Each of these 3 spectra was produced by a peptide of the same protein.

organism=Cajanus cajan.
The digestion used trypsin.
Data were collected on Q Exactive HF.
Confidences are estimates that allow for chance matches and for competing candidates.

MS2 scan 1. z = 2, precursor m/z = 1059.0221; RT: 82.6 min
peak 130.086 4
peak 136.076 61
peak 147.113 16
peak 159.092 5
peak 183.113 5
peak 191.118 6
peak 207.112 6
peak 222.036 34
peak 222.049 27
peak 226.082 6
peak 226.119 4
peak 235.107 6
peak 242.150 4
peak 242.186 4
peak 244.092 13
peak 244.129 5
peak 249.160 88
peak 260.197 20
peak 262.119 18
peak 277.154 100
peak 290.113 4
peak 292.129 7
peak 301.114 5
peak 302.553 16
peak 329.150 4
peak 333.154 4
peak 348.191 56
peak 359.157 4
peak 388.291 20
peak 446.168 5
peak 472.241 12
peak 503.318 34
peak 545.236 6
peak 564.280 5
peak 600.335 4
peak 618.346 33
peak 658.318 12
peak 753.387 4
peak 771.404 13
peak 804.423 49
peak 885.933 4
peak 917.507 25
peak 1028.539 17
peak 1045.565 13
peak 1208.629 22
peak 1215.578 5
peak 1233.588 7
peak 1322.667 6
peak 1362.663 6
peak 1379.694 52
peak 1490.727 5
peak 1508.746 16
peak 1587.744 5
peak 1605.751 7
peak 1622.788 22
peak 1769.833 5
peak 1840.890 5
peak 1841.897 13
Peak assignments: [(147.113, "y1"), (260.197, "y2"), (388.291, "y3"), (503.318, "y4"), (618.346, "y5"), (804.423, "y6"), (917.507, "y7"), (1045.565, "y8"), (1208.629, "y9"), (1322.667, "y10"), (1379.694, "y11"), (1508.746, "y12"), (1622.788, "y13"), (1769.833, "y14"), (1840.890, "y15"), (277.154, "b2"), (348.191, "b3"), (130.086, "y1-NH3"), (242.186, "y2-H2O"), (600.335, "y5-H2O"), (1028.539, "y8-NH3"), (1362.663, "y11-NH3"), (1490.727, "y12-H2O"), (1605.751, "y13-NH3"), (249.160, "a2"), (207.112, "internal-YA-CO"), (226.082, "internal-NE-H2O"), (235.107, "internal-YA"), (242.150, "internal-QL"), (244.092, "internal-NE"), (244.129, "internal-DK"), (262.119, "internal-FN"), (292.129, "internal-YQ"), (301.114, "internal-NEG"), (333.154, "internal-AFN"), (359.157, "internal-DDK"), (472.241, "internal-DDKL"), (545.236, "internal-WDDK"), (136.076, "imm Y"), (159.092, "imm W")]
Candidate: IYAFNEGNYQLWDDKLK
Probability: 99%

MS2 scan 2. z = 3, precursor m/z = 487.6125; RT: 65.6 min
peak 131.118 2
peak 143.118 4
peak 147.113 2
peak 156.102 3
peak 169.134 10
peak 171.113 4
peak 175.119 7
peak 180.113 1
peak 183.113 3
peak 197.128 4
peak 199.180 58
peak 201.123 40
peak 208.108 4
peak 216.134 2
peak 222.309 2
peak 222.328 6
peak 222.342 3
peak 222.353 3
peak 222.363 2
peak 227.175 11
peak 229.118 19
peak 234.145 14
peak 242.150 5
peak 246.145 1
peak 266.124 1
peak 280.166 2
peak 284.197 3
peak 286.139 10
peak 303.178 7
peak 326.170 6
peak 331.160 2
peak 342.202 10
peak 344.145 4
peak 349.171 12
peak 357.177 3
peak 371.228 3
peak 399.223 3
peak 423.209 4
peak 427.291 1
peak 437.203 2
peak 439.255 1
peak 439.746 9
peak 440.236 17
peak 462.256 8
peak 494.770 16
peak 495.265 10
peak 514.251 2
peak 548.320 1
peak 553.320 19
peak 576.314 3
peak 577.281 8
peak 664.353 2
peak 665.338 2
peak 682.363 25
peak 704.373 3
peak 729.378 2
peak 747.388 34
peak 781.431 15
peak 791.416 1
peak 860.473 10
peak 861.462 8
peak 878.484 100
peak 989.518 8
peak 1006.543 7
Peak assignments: [(175.119, "y1"), (303.178, "y2"), (440.236, "y3"), (553.320, "y4"), (682.363, "y5"), (781.431, "y6"), (878.484, "y7"), (439.746, "y7++"), (1006.543, "y8"), (227.175, "b2"), (342.202, "b3"), (423.209, "y3-NH3"), (664.353, "y5-H2O"), (665.338, "y5-NH3"), (860.473, "y7-H2O"), (861.462, "y7-NH3"), (989.518, "y8-NH3"), (494.770, "y8-H2O++"), (495.265, "y8-NH3++"), (199.180, "a2"), (169.134, "internal-PV-CO"), (197.128, "internal-PV"), (201.123, "internal-LD-CO"), (229.118, "internal-LD"), (242.150, "internal-IQ"), (266.124, "internal-HQ"), (326.170, "internal-PVE"), (357.177, "internal-DIQ"), (439.255, "internal-PVEI"), (576.314, "internal-PVEIH"), (704.373, "internal-PVEIHQ")]
Candidate: ILDIQPVEIHQR
Probability: 99%
Probable co-eluting peptide: IIGIDIDSK [z=2] - y1 147.113, y2 234.145, b3 284.197, y3 349.171, y4 462.256, y5 577.281, y7 747.388

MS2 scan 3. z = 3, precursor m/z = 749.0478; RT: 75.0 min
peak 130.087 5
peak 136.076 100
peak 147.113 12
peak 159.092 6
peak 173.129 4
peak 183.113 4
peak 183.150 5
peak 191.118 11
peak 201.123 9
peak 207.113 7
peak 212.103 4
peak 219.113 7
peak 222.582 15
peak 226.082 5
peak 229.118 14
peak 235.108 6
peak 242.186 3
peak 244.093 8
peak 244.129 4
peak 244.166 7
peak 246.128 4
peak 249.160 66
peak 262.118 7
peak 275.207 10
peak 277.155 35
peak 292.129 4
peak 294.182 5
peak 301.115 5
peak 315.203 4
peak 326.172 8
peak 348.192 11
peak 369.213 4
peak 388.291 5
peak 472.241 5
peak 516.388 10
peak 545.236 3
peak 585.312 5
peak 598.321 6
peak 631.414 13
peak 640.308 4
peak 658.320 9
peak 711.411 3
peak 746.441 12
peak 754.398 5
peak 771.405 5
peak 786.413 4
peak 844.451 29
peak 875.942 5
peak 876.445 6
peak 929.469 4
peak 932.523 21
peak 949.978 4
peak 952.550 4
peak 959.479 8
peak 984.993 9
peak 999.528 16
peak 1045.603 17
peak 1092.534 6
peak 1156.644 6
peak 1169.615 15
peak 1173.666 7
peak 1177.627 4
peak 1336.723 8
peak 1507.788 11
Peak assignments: [(147.113, "y1"), (275.207, "y2"), (388.291, "y3"), (516.388, "y4"), (631.414, "y5"), (746.441, "y6"), (932.523, "y7"), (1045.603, "y8"), (1173.666, "y9"), (1336.723, "y10"), (1507.788, "y12"), (754.398, "y12++"), (875.942, "y14++"), (984.993, "y16++"), (277.155, "b2"), (348.192, "b3"), (130.087, "y1-NH3"), (1156.644, "y9-NH3"), (249.160, "a2"), (191.118, "internal-AF-CO"), (207.113, "internal-YA-CO"), (219.113, "internal-AF"), (226.082, "internal-NE-H2O"), (235.108, "internal-YA"), (242.186, "internal-KL"), (244.093, "internal-NE"), (244.129, "internal-DK"), (262.118, "internal-FN"), (292.129, "internal-YQ"), (301.115, "internal-NEG"), (472.241, "internal-DDKL"), (545.236, "internal-WDDK"), (136.076, "imm Y"), (159.092, "imm W"), (876.445, "y14++ isotope")]
Candidate: IYAFNEGNYQLWDDKLKK
Probability: 99%

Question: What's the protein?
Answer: fructose-bisphosphatase (KK1_030942, A0A151RXX4).

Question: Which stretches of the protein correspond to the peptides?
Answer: IYAFNEGNYQLWDDKLK (285-301), IYAFNEGNYQLWDDKLKK (285-302), ILDIQPVEIHQR (379-390).

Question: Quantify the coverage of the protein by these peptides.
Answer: 30/409 residues (7%).